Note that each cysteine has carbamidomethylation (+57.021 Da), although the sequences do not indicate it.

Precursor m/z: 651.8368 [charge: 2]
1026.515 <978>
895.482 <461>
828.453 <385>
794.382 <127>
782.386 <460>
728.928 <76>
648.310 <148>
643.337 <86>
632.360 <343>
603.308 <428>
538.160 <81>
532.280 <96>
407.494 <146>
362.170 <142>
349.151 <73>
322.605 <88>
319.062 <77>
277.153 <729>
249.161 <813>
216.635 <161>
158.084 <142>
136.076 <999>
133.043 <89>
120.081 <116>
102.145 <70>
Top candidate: YLMIEEYLTK - good
PTMs: none
Calculated monoisotopic mass: 1301.6577 Da
Precursor mass error: +1.0 ppm
Organism: Homo sapiens
Fragment annotation: imm Y (136.076), a2 (249.161), b2 (277.153), y6 (782.386), y7 (895.482), y8 (1026.515)

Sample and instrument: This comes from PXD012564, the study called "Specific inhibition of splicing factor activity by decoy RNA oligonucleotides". The sample derives from Homo sapiens. Sample details: strain: HEK293; material: nuclear extract; extract: biotinylated RNA oligonucleotide pull-down. For digestion, trypsin was used. The instrument was Q Exactive. Where isotope peaks gave a fragment's charge, it was converted to its singly charged m/z.